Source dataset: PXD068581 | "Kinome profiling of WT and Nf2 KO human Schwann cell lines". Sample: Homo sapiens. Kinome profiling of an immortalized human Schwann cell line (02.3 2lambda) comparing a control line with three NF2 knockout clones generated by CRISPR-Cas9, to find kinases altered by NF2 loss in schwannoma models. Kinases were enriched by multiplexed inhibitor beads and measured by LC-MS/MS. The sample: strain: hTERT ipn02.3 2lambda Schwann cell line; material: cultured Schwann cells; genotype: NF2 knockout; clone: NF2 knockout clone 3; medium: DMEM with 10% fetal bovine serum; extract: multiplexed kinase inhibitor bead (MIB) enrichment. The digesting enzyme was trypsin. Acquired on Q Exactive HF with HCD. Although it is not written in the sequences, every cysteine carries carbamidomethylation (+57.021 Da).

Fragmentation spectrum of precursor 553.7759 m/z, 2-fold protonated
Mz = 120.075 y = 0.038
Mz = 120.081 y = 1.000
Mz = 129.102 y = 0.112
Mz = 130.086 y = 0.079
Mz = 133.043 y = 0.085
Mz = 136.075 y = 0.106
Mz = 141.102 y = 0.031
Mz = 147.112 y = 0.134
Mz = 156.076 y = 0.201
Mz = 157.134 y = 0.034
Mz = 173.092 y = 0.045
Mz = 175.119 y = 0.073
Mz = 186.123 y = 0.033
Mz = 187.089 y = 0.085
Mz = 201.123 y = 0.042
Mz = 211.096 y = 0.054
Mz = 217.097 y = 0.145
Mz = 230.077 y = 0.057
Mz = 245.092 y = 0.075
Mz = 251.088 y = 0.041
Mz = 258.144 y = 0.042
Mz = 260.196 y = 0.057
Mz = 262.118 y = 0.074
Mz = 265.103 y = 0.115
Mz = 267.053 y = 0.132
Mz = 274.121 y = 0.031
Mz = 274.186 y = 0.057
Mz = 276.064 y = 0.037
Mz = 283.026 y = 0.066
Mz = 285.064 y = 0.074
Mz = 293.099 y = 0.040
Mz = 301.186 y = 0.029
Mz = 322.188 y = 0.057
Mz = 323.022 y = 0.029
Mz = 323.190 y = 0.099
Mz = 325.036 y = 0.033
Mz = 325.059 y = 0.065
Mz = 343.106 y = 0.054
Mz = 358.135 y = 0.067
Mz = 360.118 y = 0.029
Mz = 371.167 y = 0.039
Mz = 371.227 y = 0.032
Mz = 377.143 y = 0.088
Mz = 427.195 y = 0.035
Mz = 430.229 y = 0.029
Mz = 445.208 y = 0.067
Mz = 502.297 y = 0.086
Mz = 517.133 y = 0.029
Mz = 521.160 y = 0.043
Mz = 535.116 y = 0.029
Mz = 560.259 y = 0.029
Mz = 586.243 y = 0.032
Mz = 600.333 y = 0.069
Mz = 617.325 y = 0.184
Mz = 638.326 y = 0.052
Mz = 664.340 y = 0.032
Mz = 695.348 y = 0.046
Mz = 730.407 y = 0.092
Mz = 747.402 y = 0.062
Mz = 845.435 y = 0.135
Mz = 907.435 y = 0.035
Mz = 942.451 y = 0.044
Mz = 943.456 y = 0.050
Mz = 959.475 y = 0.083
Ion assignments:
147.112 y1 +K
260.196 y2 +I
502.297 y4 +NQ
617.325 y5 +D
730.407 y6 +L
845.435 y7 +D
959.475 y8 +N
262.118 b2 +FN
377.143 b3 +D
129.102 y1-H2O
130.086 y1-NH3
371.227 y3-NH3
942.451 y8-NH3
245.092 b2-NH3
360.118 b3-NH3
230.077 int ND
358.135 int DNQ
120.081 imm F
943.456 y8-NH3 13C
Putative peptide: FNDLDNQIK
Match confidence: 99%
Modifications: none | Elemental formula: C48H75N13O17 | Calculated mass: 1105.5404 Da | Error: -2.8 ppm | Intensity explained: 49% | Bond coverage: 7 of 8 | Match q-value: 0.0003 | Species: Homo sapiens | Neutral mass: 1105.537 Da | Order taken from the database: N6-Q7